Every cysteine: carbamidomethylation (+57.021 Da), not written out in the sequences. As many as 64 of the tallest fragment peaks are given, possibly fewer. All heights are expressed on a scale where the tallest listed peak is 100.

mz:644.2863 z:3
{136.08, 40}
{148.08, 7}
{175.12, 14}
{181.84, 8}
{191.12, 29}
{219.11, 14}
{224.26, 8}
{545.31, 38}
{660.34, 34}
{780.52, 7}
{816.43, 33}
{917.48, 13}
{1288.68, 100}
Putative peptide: FAYSGDDEETGVDGGAGKR
Probability correct: 90%
Runners-up: none
Modifications: none
Calculated monoisotopic mass: 1929.8341 Da
Precursor mass error: +1.6 ppm
From protein: Major facilitator superfamily (MFS) profile domain-containing protein (BJF96_g6362, A0A366PBG2)
Residues: 534-552
Peak assignments:
immonium Y 136.08
y6 545.31
y7 660.34
y9 816.43
a2 191.12
b2 219.11
y1 175.12
y10 917.48

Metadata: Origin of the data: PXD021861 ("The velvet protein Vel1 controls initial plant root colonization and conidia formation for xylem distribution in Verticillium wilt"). Species: Verticillium dahliae JR2. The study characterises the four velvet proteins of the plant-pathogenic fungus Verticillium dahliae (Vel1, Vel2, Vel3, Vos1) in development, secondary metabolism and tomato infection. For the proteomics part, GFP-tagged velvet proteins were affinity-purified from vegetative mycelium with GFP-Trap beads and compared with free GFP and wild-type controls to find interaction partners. Experimental condition: strain: JR2; material: mycelium; medium: potato dextrose medium; time: 72 h growth; extract: GFP-Trap affinity pull-down. Protease used: trypsin. Spectra from Q Exactive HF. Where isotope peaks gave a fragment's charge, it was converted to its singly charged m/z.